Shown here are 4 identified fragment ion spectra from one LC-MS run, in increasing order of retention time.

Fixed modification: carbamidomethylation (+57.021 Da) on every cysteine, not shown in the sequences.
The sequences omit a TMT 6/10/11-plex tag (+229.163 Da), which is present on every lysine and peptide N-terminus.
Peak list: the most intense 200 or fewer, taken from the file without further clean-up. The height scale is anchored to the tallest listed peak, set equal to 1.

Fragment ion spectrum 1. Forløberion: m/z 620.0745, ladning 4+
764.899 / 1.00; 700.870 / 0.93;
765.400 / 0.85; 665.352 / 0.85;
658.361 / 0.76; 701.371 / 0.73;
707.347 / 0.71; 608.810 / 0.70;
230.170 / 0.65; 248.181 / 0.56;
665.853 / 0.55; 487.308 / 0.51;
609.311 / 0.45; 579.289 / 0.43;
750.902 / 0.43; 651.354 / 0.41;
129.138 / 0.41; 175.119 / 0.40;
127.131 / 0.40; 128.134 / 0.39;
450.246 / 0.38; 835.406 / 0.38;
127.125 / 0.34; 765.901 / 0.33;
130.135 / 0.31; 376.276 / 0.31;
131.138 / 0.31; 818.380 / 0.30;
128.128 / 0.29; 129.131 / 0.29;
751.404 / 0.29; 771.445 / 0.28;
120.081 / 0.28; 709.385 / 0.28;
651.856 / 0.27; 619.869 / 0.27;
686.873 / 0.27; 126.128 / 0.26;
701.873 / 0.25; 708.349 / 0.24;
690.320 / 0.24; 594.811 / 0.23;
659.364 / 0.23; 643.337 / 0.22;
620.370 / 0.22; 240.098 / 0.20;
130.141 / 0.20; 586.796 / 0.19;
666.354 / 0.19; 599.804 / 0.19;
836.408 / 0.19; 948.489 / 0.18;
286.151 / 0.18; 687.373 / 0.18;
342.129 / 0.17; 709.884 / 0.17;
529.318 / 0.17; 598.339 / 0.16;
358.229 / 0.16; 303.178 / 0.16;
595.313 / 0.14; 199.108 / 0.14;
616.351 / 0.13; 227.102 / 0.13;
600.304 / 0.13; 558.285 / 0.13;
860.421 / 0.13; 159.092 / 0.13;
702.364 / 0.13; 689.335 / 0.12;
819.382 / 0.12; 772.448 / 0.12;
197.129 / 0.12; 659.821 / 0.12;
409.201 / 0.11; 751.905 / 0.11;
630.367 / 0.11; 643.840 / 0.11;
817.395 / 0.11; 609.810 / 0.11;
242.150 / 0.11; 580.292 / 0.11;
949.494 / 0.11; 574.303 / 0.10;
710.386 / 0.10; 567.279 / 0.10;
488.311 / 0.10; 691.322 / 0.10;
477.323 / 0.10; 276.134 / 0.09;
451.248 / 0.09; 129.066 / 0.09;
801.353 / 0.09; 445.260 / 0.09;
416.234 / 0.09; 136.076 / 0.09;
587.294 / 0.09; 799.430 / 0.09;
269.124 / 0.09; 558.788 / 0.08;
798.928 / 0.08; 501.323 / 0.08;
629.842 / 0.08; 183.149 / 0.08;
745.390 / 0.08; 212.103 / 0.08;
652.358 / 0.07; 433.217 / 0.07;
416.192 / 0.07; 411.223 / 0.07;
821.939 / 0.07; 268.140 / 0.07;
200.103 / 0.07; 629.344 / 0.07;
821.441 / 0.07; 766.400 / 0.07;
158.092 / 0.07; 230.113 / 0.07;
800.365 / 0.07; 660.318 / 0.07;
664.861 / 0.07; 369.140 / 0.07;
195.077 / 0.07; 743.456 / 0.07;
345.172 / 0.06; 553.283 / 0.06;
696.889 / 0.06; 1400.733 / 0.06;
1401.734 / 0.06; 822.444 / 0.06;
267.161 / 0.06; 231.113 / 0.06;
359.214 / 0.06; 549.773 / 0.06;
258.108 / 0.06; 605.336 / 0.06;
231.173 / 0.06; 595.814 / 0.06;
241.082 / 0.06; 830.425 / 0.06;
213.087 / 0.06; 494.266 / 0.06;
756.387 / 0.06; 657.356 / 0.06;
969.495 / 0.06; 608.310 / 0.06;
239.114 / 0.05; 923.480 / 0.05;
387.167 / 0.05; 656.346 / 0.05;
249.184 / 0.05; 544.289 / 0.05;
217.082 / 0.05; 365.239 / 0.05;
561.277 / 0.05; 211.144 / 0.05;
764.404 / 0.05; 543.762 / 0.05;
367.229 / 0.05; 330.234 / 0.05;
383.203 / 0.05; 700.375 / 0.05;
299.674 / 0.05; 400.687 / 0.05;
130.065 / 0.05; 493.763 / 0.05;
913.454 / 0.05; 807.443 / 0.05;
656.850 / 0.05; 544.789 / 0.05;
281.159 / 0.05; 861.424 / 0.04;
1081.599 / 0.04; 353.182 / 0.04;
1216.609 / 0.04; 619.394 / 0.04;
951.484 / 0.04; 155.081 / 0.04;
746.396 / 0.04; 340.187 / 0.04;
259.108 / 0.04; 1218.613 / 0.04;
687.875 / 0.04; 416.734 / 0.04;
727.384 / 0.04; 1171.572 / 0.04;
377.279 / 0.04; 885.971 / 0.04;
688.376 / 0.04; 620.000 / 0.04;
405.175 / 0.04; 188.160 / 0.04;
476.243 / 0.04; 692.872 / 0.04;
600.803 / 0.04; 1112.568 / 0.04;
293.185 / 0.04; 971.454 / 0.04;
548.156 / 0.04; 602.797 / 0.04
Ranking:
- QSEQQRETLAQLQQEFQR isolated at M+1 (0.99)
Modifications: only the fixed ones; Theoretical neutral mass: 2475.2669 Da; Bond coverage: 17 of 17; Precursor neutral mass: 2476.269 Da (M+1 peak)
Peak identities: 120.081 -> imm F; 126.128 -> tag reporter; 127.125 -> tag reporter; 127.131 -> tag reporter; 128.128 -> tag reporter; 128.134 -> tag reporter; 129.131 -> tag reporter; 129.138 -> tag reporter; 130.135 -> tag reporter; 130.141 -> tag reporter; 131.138 -> tag reporter; 158.092 -> y1-NH3; 175.119 -> y1; 200.103 -> AQ internal; 217.082 -> SE internal; 230.113 -> EQ-CO internal; 230.170 -> tag ion; 231.173 -> tag ion 13C; 240.098 -> EQ-H2O internal; 242.150 -> QL internal; 258.108 -> EQ internal; 276.134 -> FQ internal; 286.151 -> y2-NH3; 303.178 -> y2; 330.234 -> a1; 345.172 -> y5-H2O++; 358.229 -> b1; 387.167 -> QEF-H2O internal; 405.175 -> QEF internal; 409.201 -> y6-H2O++; 433.217 -> y3-NH3; 445.260 -> b2; 450.246 -> y3; 451.248 -> y3 13C; 493.763 -> b6++; 494.266 -> b6++ 13C; 549.773 -> b7-NH3++; 558.285 -> b7++; 558.788 -> b7++ 13C; 561.277 -> y4-H2O; 574.303 -> b3; 579.289 -> y4; 580.292 -> y4 13C; 599.804 -> b8-H2O++; 600.304 -> b8-H2O++ 13C; 600.803 -> b8-H2O++ 13C2; 608.810 -> b8++; 609.311 -> b8++ 13C; 609.810 -> b8++ 13C2; 656.346 -> b9-H2O++; 656.850 -> b9-H2O++ 13C; 657.356 -> b9-H2O++ 13C2; 665.352 -> b9++; 665.853 -> b9++ 13C; 666.354 -> b9++ 13C2; 689.335 -> y5-H2O; 690.320 -> y5-NH3; 691.322 -> y5-NH3 13C; 700.870 -> b10++; 701.371 -> b10++ 13C; 701.873 -> b10++ 13C2; 702.364 -> b4; 707.347 -> y5; 708.349 -> y5 13C; 756.387 -> b11-NH3++; 764.899 -> b11++; 765.400 -> b11++ 13C; 765.901 -> b11++ 13C2; 766.400 -> b11++ 13C3; 817.395 -> y6-H2O; 818.380 -> y6-NH3; 819.382 -> y6-NH3 13C; 821.441 -> b12++; 821.939 -> b12++ 13C; 822.444 -> b12++ 13C2; 830.425 -> b5; 835.406 -> y6; 836.408 -> y6 13C; 948.489 -> y7; 949.494 -> y7 13C; 969.495 -> b6-NH3; 1216.609 -> b8; 1400.733 -> b10; 1401.734 -> b10 13C

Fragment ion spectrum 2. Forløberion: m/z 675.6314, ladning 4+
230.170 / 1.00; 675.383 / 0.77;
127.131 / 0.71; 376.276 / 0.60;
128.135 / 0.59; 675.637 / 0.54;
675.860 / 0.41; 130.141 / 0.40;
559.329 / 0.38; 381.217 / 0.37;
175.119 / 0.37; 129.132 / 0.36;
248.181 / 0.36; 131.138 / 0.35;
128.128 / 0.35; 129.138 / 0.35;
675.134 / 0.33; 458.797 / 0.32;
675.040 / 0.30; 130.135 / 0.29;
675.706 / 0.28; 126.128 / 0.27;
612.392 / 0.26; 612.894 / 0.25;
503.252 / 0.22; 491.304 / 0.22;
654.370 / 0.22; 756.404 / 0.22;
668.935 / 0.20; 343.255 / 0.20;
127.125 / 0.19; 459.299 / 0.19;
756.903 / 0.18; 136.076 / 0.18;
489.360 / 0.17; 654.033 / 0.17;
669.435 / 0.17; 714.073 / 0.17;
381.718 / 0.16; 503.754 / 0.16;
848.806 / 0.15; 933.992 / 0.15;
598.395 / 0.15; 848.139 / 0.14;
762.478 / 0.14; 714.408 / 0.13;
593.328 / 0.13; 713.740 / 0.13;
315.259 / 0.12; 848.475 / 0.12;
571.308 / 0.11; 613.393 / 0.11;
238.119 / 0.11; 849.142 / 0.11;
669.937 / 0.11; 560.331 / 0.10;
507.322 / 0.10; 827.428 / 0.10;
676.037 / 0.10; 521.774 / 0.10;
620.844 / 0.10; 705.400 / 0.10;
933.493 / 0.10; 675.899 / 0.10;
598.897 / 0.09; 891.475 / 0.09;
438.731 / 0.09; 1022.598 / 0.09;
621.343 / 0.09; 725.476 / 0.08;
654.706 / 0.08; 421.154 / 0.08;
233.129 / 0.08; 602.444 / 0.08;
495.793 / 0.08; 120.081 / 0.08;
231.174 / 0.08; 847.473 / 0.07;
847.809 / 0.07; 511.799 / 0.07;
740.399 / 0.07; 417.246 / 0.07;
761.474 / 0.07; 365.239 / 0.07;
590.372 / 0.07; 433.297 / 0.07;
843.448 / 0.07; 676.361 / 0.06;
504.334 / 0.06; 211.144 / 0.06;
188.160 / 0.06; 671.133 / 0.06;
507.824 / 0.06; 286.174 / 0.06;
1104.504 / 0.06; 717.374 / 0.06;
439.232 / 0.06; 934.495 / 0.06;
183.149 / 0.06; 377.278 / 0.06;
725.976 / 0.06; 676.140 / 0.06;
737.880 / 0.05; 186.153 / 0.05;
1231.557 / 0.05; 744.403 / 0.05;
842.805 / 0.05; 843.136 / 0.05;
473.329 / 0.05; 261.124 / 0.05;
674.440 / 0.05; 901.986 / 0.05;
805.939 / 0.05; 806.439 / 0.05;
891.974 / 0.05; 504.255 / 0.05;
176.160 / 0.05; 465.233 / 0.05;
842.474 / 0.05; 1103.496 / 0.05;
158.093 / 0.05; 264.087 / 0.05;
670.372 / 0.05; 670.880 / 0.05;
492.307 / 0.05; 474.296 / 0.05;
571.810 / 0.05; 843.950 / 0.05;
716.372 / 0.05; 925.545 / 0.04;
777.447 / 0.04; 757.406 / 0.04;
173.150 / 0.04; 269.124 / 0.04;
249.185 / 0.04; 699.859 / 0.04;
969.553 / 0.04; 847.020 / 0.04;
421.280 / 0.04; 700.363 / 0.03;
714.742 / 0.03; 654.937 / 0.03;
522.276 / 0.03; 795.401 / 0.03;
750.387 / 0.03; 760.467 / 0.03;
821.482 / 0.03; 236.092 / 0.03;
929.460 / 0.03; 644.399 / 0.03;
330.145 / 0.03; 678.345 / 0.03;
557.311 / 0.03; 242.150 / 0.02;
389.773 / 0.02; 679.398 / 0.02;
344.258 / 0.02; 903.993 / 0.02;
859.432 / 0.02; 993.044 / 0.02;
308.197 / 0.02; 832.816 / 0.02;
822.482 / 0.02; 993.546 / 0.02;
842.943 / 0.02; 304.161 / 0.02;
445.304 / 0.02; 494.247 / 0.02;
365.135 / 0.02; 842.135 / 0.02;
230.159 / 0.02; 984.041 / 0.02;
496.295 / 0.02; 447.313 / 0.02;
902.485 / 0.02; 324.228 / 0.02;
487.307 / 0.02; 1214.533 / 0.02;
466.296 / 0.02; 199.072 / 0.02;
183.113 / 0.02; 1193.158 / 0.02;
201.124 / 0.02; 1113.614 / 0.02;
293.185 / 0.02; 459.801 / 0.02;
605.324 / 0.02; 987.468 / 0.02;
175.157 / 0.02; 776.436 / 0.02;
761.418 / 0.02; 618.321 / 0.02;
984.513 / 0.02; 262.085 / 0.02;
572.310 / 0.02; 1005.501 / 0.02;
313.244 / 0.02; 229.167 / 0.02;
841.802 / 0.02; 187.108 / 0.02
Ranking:
- LTDKPPLLIQDEDSTRIER isolated at M+2 (0.85)
- other (0.15)
Modifications: only the fixed ones; Theoretical neutral mass: 2696.5114 Da; Bond coverage: 13 of 18; Precursor neutral mass: 2698.496 Da (M+2 peak)
Peak identities: 126.128 -> tag reporter; 127.125 -> tag reporter; 127.131 -> tag reporter; 128.128 -> tag reporter; 128.135 -> tag reporter; 129.132 -> tag reporter; 129.138 -> tag reporter; 130.135 -> tag reporter; 130.141 -> tag reporter; 131.138 -> tag reporter; 158.093 -> y1-NH3; 175.119 -> y1; 230.170 -> tag ion; 231.174 -> tag ion 13C; 304.161 -> y2; 308.197 -> PPL internal; 315.259 -> a1; 324.228 -> PLL internal; 343.255 -> b1; 344.258 -> b1 13C; 381.217 -> y6++; 381.718 -> y6++ 13C; 417.246 -> y3; 421.280 -> PPLL internal; 438.731 -> y7++; 439.232 -> y7++ 13C; 458.797 -> b4++; 459.299 -> b4++ 13C; 459.801 -> b4++ 13C2; 494.247 -> y8-H2O++; 503.252 -> y8++; 503.754 -> y8++ 13C; 504.255 -> y8++ 13C2; 507.322 -> b5++; 507.824 -> b5++ 13C; 559.329 -> b3; 560.331 -> b3 13C; 612.392 -> b7++; 612.894 -> b7++ 13C; 613.393 -> b7++ 13C2; 668.935 -> b8++; 669.435 -> b8++ 13C; 669.937 -> b8++ 13C2; 675.134 -> precursor++++; 675.383 -> precursor++++ 13C; 675.637 -> precursor++++ 13C2; 713.740 -> y16+++; 714.073 -> y16+++ 13C; 714.408 -> y16+++ 13C2; 714.742 -> y16+++ 13C3; 725.476 -> b9++; 725.976 -> b9++ 13C; 737.880 -> y12++; 744.403 -> y6-NH3; 841.802 -> b18+++; 842.135 -> b18+++ 13C; 842.474 -> b18+++ 13C2; 842.805 -> b18+++ 13C3; 842.943 -> y14++; 843.448 -> y14++ 13C; 843.950 -> y14++ 13C2; 847.020 -> b11++; 859.432 -> y7-NH3; 891.475 -> y15++; 891.974 -> y15++ 13C; 1005.501 -> y8; 1103.496 -> y9-NH3; 1104.504 -> y9-NH3 13C; 1231.557 -> y10-NH3

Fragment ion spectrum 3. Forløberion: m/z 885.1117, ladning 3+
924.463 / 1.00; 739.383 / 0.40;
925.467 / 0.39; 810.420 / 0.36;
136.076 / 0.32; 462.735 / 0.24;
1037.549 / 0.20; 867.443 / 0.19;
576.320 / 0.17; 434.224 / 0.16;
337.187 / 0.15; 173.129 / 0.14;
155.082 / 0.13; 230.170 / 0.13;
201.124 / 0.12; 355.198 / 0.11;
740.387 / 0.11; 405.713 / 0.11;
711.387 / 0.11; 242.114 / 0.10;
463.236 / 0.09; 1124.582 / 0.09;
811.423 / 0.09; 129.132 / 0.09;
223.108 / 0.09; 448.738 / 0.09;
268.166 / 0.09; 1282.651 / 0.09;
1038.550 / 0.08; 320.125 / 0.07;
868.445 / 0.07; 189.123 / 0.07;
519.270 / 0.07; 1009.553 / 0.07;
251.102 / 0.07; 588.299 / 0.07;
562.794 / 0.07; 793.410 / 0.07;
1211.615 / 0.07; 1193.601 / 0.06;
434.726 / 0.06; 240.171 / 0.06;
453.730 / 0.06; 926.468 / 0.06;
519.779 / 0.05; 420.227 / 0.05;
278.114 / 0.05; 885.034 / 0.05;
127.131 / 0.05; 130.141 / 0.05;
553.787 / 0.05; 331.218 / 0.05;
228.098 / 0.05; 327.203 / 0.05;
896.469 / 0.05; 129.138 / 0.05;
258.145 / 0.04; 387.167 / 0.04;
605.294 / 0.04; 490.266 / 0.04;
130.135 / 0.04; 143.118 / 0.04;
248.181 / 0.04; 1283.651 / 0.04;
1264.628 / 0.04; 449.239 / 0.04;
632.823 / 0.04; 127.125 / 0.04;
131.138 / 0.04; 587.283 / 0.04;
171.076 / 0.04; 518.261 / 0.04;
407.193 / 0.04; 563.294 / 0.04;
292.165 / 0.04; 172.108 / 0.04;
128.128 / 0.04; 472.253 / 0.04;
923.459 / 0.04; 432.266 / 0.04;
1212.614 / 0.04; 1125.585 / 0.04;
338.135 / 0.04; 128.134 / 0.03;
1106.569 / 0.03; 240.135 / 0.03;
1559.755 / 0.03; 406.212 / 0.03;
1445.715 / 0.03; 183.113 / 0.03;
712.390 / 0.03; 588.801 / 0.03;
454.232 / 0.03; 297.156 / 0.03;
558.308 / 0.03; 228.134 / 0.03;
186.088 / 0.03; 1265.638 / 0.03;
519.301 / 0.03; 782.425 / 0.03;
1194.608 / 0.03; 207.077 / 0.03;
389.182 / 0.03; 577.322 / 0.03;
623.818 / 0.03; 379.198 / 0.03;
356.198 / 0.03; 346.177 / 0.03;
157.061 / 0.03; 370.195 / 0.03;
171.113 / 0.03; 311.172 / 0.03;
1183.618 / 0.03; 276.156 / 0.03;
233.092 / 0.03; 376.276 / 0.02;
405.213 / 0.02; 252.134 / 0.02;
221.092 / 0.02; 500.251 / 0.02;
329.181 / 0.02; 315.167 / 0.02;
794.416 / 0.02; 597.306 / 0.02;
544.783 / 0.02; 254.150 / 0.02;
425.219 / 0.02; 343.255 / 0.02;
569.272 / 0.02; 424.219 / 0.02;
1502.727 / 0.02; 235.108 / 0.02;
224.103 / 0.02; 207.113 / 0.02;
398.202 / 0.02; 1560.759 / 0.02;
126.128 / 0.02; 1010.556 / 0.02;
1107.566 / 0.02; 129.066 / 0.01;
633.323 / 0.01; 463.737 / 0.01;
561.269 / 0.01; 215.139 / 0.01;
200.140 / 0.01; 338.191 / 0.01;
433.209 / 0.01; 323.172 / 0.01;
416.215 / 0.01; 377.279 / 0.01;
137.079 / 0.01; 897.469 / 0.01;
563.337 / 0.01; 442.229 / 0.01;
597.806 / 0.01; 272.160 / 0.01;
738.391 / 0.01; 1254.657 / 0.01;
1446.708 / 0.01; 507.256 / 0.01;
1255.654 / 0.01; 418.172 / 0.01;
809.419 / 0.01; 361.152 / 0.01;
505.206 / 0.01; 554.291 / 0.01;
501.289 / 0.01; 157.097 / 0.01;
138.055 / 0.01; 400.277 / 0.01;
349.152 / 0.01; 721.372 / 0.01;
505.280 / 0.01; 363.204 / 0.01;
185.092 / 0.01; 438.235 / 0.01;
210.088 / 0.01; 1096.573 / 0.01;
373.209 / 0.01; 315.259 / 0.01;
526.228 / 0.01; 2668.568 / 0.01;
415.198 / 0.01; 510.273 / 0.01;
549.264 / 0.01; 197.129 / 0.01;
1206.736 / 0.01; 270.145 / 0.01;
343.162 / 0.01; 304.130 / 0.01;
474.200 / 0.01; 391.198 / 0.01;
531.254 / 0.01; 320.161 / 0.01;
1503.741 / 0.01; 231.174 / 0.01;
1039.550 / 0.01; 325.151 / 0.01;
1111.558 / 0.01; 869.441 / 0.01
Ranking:
- TTSGYAGGLSSAYGGLTSPGLSYSLG (0.99)
Modifications: only the fixed ones; Theoretical neutral mass: 2652.3122 Da; Precursor mass error: +0.4 ppm; Bond coverage: 18 of 25; Precursor neutral mass: 2652.313 Da
Peak identities: 126.128 -> tag reporter; 127.125 -> tag reporter; 127.131 -> tag reporter; 128.128 -> tag reporter; 128.134 -> tag reporter; 129.066 -> AG internal; 129.132 -> tag reporter; 129.138 -> tag reporter; 130.135 -> tag reporter; 130.141 -> tag reporter; 131.138 -> tag reporter; 136.076 -> imm Y; 137.079 -> imm Y 13C; 155.082 -> PG internal; 157.097 -> SP-CO internal; 171.113 -> y2-H2O; 173.129 -> LS-CO internal; 183.113 -> LS-H2O internal; 185.092 -> SP internal; 186.088 -> AGG internal; 189.123 -> y2; 197.129 -> LT-H2O internal; 201.124 -> LS internal; 207.113 -> YA-CO internal; 215.139 -> LT internal; 221.092 -> GY internal; 223.108 -> SY-CO internal; 224.103 -> SPG-H2O internal; 228.134 -> GGL internal; 230.170 -> tag ion; 231.174 -> tag ion 13C; 233.092 -> SY-H2O internal; 235.108 -> YA internal; 242.114 -> SPG internal; 251.102 -> SY internal; 254.150 -> GLT-H2O internal; 258.145 -> y3-H2O; 268.166 -> PGL internal; 272.160 -> GLT internal; 276.156 -> y3; 278.114 -> YGG internal; 315.167 -> GGLS internal; 320.125 -> SYS-H2O internal; 329.181 -> GGLT internal; 331.218 -> b1; 338.135 -> SYS internal; 343.162 -> TSPG internal; 349.152 -> GYAG internal; 355.198 -> SPGL internal; 356.198 -> SPGL internal 13C; 391.198 -> YGGL internal; 432.266 -> b2; 501.289 -> b3-H2O; 518.261 -> PGLSY internal; 519.301 -> b3; 558.308 -> b4-H2O; 576.320 -> b4; 577.322 -> b4 13C; 605.294 -> PGLSYS internal; 711.387 -> a5; 712.390 -> a5 13C; 721.372 -> b5-H2O; 739.383 -> b5; 740.387 -> b5 13C; 782.425 -> a6; 793.410 -> y8; 794.416 -> y8 13C; 810.420 -> b6; 811.423 -> b6 13C; 867.443 -> b7; 868.445 -> b7 13C; 869.441 -> b7 13C2; 896.469 -> a8; 897.469 -> a8 13C; 924.463 -> b8; 925.467 -> b8 13C; 926.468 -> b8 13C2; 1009.553 -> a9; 1010.556 -> a9 13C; 1037.549 -> b9; 1038.550 -> b9 13C; 1039.550 -> b9 13C2; 1106.569 -> b10-H2O; 1107.566 -> b10-H2O 13C; 1124.582 -> b10; 1125.585 -> b10 13C; 1183.618 -> a11; 1193.601 -> b11-H2O; 1194.608 -> b11-H2O 13C; 1211.615 -> b11; 1212.614 -> b11 13C; 1254.657 -> a12; 1255.654 -> a12 13C; 1264.628 -> b12-H2O; 1265.638 -> b12-H2O 13C; 1282.651 -> b12; 1283.651 -> b12 13C; 1445.715 -> b13; 1446.708 -> b13 13C; 1502.727 -> b14; 1503.741 -> b14 13C; 1559.755 -> b15; 1560.759 -> b15 13C

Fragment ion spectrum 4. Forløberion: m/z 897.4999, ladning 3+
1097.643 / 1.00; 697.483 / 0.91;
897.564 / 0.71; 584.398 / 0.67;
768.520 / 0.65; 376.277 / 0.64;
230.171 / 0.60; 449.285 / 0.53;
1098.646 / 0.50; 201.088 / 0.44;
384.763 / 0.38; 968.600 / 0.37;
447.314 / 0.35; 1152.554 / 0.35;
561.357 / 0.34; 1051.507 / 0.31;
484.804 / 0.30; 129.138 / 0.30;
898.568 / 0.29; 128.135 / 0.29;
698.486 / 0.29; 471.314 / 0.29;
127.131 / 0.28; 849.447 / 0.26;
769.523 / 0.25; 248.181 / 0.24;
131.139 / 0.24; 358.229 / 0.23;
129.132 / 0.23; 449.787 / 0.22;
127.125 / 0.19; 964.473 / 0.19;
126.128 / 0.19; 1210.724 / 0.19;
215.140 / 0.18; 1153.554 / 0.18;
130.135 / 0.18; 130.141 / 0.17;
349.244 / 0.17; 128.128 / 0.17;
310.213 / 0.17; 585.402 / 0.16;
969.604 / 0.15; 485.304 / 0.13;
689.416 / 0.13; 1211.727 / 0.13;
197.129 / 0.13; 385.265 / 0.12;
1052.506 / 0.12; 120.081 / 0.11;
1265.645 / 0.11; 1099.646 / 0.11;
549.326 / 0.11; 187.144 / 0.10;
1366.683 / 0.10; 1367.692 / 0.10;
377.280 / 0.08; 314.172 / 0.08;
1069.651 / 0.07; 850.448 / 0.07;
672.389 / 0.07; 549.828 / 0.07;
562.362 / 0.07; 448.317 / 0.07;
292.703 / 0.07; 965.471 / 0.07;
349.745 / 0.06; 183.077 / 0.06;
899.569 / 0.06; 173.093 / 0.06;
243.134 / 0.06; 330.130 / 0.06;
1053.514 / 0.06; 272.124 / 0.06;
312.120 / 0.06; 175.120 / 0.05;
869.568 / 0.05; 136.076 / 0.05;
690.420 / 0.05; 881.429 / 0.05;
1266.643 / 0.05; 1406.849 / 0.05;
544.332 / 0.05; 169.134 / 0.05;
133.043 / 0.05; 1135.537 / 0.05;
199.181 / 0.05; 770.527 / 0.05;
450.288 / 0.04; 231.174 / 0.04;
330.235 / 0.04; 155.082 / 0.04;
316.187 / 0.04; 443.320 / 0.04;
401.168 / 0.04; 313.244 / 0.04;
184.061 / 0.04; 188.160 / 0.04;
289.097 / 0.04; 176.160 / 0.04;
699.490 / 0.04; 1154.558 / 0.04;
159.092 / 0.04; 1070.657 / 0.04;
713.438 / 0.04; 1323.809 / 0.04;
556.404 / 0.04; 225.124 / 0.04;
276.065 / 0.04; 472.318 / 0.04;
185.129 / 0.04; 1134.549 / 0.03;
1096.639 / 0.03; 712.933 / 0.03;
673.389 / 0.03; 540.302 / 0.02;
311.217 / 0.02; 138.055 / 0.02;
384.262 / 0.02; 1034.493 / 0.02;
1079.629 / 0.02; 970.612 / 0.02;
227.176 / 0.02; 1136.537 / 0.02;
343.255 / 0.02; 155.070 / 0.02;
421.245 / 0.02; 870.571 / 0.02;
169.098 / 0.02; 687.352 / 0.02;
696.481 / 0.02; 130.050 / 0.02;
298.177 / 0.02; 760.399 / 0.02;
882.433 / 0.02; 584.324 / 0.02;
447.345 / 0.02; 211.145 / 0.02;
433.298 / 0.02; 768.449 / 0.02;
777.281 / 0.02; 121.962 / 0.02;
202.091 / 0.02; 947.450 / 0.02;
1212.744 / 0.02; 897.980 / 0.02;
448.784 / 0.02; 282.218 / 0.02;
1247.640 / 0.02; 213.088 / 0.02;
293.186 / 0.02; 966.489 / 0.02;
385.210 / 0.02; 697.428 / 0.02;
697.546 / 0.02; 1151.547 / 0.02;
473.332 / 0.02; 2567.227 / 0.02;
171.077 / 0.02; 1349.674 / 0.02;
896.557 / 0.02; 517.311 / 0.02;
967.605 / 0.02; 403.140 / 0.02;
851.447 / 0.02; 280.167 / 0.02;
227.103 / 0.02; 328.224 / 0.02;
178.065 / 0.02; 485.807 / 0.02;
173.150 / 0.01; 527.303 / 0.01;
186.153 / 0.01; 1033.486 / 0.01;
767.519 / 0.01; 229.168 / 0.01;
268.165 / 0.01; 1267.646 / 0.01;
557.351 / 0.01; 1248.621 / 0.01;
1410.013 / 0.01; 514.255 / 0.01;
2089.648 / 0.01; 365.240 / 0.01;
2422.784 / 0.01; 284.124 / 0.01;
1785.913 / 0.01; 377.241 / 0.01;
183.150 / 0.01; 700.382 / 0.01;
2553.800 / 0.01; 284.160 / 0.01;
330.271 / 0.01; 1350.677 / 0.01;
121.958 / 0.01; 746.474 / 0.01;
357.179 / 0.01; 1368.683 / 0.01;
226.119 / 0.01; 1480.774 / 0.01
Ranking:
- QLLLAEAELLTLTSDCQNAK isolated at M+1 (0.99)
Modifications: only the fixed ones; Theoretical neutral mass: 2688.4774 Da; Bond coverage: 18 of 19; Precursor neutral mass: 2689.478 Da (M+1 peak)
Peak identities: 126.128 -> tag reporter; 127.125 -> tag reporter; 127.131 -> tag reporter; 128.128 -> tag reporter; 128.135 -> tag reporter; 129.132 -> tag reporter; 129.138 -> tag reporter; 130.135 -> tag reporter; 130.141 -> tag reporter; 131.139 -> tag reporter; 133.043 -> imm C(cam); 173.093 -> AE-CO internal; 183.077 -> AE-H2O internal; 185.129 -> LA internal; 187.144 -> LT-CO internal; 197.129 -> LT-H2O internal; 199.181 -> LL-CO internal; 201.088 -> AE internal; 202.091 -> AE internal 13C; 215.140 -> LT internal; 225.124 -> EL-H2O internal; 227.176 -> LL internal; 230.171 -> tag ion; 231.174 -> tag ion 13C; 243.134 -> EL internal; 272.124 -> AEA internal; 276.065 -> DC internal; 289.097 -> CQ internal; 298.177 -> TLT-H2O internal; 310.213 -> LLT-H2O internal; 311.217 -> LLT-H2O internal 13C; 312.120 -> EAE-H2O internal; 314.172 -> LAE internal; 316.187 -> TLT internal; 328.224 -> LLT internal; 330.130 -> EAE internal; 330.235 -> a1; 358.229 -> b1; 376.277 -> y1; 377.280 -> y1 13C; 385.210 -> LAEA internal; 401.168 -> AEAE internal; 403.140 -> CQN internal; 443.320 -> a2; 447.314 -> y2; 448.317 -> y2 13C; 471.314 -> b2; 472.318 -> b2 13C; 544.332 -> y3-NH3; 556.404 -> a3; 561.357 -> y3; 562.362 -> y3 13C; 584.398 -> b3; 585.402 -> b3 13C; 672.389 -> y4-NH3; 673.389 -> y4-NH3 13C; 689.416 -> y4; 690.420 -> y4 13C; 697.483 -> b4; 698.486 -> b4 13C; 699.490 -> b4 13C2; 768.520 -> b5; 769.523 -> b5 13C; 770.527 -> b5 13C2; 849.447 -> y5; 850.448 -> y5 13C; 851.447 -> y5 13C2; 947.450 -> y6-NH3; 964.473 -> y6; 965.471 -> y6 13C; 968.600 -> b7; 969.604 -> b7 13C; 970.612 -> b7 13C2; 1051.507 -> y7; 1052.506 -> y7 13C; 1053.514 -> y7 13C2; 1069.651 -> a8; 1070.657 -> a8 13C; 1079.629 -> b8-H2O; 1097.643 -> b8; 1098.646 -> b8 13C; 1099.646 -> b8 13C2; 1134.549 -> y8-H2O; 1135.537 -> y8-NH3; 1136.537 -> y8-NH3 13C; 1152.554 -> y8; 1153.554 -> y8 13C; 1154.558 -> y8 13C2; 1210.724 -> b9; 1211.727 -> b9 13C; 1248.621 -> y9-NH3; 1265.645 -> y9; 1266.643 -> y9 13C; 1267.646 -> y9 13C2; 1323.809 -> b10; 1366.683 -> y10; 1367.692 -> y10 13C; 1406.849 -> b11-H2O

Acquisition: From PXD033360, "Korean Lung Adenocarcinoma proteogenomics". Sample organism: Homo sapiens. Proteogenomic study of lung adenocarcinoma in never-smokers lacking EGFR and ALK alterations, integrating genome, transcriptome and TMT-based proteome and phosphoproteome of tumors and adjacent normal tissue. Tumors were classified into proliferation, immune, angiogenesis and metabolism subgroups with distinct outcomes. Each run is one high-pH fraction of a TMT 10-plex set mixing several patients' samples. The sample: material: lung tissue; clinical group: never-smoker lung adenocarcinoma without EGFR or ALK alteration; extract: tryptic peptides, high-pH reversed-phase fraction, global proteome; fraction: 1. Protease used: trypsin. These are HCD spectra acquired on Q Exactive.